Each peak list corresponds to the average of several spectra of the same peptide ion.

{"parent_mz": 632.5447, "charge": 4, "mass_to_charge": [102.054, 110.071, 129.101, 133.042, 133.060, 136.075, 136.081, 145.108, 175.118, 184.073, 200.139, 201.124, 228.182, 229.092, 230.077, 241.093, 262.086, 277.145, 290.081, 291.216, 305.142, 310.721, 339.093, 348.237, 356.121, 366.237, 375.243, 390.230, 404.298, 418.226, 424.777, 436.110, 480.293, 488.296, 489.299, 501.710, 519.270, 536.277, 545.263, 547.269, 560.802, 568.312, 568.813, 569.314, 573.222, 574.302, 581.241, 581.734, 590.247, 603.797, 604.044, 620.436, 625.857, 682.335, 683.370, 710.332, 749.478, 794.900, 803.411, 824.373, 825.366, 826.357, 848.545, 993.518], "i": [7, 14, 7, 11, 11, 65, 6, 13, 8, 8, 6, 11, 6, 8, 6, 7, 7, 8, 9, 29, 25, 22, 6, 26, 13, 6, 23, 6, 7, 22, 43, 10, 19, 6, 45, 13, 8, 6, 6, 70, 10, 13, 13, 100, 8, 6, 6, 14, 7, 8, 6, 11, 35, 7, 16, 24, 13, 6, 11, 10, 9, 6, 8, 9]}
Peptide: (itraq4)-C(cam)IEYNGS(ph)NDLC(cam)EVEK(itraq4)GK(itraq4) - very strong
Modified residues: an iTRAQ 4-plex tag on the N-terminus, carbamidomethylation on C1, phosphorylation on S7, carbamidomethylation on C11, an iTRAQ 4-plex tag on K15 and an iTRAQ 4-plex tag on K17; Calculated mass: 2526.1497 Da; Explained intensity: 74%
Assigned peaks: 569.31 y7(2+); 547.27 b3; 136.08 imm Y; 489.30 y6(2+); 424.78 y5(2+); 625.86 y8(2+); 291.22 y1; 348.24 y2; 305.14 b1; 710.33 b4; 375.24 y4(2+); 418.23 b2; 310.72 y3(2+); 480.29 y6-H2O(2+); 683.37 y9(2+); 145.11 whole tag; 749.48 y4; 620.44 y3; 803.41 y12-H3PO4(2+); 133.04 imm C(cam); 560.80 y7-NH3(2+); 824.37 b5; 825.37 b5 13C; 290.08 C(cam)E internal; 848.55 y5; 519.27 a3; 277.15 a1; 682.34 a4; 102.05 imm E; 262.09 C(cam)E-CO internal; 366.24 y4-H2O(2+); 230.08 ND internal; 390.23 a2; 826.36 b5 13C2

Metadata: Biological source: Plasmodium falciparum. Peptide fragmentation: HCD.